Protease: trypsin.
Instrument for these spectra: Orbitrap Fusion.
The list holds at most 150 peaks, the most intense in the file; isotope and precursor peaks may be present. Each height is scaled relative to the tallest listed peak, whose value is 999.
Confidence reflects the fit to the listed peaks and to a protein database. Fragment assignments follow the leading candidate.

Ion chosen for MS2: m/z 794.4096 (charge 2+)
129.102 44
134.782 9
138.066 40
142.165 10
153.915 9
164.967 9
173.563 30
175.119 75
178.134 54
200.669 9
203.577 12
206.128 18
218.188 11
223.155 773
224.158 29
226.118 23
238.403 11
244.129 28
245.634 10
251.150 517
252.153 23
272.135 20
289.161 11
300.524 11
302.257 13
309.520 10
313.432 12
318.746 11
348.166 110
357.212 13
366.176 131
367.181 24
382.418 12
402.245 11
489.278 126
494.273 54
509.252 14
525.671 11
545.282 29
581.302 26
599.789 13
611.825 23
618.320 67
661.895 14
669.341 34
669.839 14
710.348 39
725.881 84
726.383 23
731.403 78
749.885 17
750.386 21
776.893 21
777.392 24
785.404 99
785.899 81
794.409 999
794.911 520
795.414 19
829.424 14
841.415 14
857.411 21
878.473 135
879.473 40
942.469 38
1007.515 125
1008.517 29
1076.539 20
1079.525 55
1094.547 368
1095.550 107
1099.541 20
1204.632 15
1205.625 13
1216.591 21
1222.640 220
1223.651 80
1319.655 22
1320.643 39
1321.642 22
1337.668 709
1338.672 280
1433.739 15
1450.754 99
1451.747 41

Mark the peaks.
y1	175.119
y2	289.161
y3	402.245
y4	489.278
y5	618.320
y6	731.403
y7	878.473
y8	1007.515
y9	1094.547
y10	1222.640
y10++	611.825
y11	1337.668
y11++	669.341
y12	1450.754
y12++	725.881
b2	251.150
b3	366.176
b4	494.273
b5	581.302
b6	710.348
b7	857.411
b9	1099.541
y2-NH3	272.135
y9-H2O	1076.539
y10-H2O	1204.632
y11-H2O	1319.655
y11-NH3	1320.643
b3-H2O	348.166
a2	223.155
a7	829.424
parent-H2O++	785.404
parent++	794.409
DK internal	244.129
IDK internal	357.212
a2 isotope	224.158
b2 isotope	252.153
b3 isotope	367.181
y11++ isotope	669.839
y12++ isotope	726.383
parent-H2O++ isotope	785.899
parent++ isotope	794.911
parent++ 2nd isotope	795.414
y7 isotope	879.473
y8 isotope	1008.517
y9 isotope	1095.550
y10-H2O isotope	1205.625
y10 isotope	1223.651
y11-NH3 isotope	1321.642
y11 isotope	1338.672
y12 isotope	1451.747

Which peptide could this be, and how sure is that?
HIDKSEFLESLNR
How sure: 99%
Competing matches: none close

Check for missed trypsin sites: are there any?
After K4; 1 in total.

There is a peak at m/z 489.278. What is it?
m/z: 489.278 | Ion: y4 | Description: the last 4 residues (SLNR), charge 1+

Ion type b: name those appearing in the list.
b2, b3, b4, b5, b6, b7 and b9.

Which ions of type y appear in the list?
y1, y2, y3, y4, y5, y6, y7, y8, y9, y10, y11 and y12.